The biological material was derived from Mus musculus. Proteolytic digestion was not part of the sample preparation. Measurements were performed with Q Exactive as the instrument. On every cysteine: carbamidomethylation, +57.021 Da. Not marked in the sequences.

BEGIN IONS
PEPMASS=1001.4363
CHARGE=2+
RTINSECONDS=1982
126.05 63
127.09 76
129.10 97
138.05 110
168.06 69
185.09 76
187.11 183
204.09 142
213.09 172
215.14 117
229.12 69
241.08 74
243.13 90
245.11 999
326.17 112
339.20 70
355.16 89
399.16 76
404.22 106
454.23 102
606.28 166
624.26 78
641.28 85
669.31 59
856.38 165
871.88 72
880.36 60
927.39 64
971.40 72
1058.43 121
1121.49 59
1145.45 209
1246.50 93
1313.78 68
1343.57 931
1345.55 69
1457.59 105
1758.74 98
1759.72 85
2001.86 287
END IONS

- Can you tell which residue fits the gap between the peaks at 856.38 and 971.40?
  They sit 115.02 apart, and that matches aspartate (D) (residue mass 115.03).

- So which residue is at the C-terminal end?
  A = alanine.

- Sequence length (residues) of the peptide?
  It has 20 residues.

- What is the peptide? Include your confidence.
  #1 LESGGTNPTSSDSYSDRASA 0.99

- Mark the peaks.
  y13	1343.57
parent	2001.86
y11	1145.45
y6	606.28
y8	856.38
y10	1058.43
a2	215.14
y4	404.22
y14	1457.59
y12	1246.50
b2	243.13
y18	1759.72
b7-H2O	641.28
y9	971.40
b10-NH3	927.39
y18++	880.36

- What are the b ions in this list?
  b2.

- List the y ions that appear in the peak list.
  y4, y6, y8, y9, y10, y11, y12, y13, y14 and y18.